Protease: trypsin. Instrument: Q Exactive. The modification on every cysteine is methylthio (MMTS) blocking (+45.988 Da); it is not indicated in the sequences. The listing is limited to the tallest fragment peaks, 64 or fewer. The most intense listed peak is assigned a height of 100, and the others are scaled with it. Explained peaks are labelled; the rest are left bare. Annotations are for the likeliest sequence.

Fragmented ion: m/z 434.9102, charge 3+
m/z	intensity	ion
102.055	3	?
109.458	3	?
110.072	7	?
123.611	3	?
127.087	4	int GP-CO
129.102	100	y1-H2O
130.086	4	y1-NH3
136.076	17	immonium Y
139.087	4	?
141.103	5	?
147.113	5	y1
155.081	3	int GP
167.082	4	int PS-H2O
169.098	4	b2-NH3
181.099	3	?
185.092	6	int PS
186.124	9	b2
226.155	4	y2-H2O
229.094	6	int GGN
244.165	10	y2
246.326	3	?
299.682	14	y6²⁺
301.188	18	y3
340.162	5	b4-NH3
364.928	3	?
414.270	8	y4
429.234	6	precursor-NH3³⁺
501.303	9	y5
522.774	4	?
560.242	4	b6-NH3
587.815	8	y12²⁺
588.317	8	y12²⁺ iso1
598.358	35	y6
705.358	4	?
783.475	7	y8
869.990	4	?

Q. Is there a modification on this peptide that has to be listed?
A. No, there is none to report.

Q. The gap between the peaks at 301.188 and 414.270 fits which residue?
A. Spacing 113.082 -> leucine or isoleucine (L/I), residue mass 113.084.

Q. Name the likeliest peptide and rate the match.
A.
  KGGNYGKPSIGPK | very high, 99%

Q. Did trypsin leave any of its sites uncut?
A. The number of missed sites is 1: after K1.

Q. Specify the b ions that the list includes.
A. b2.

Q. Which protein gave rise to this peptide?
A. Transgelin (LOC103505812, A0A3Q0IKN8), residues 255 to 267.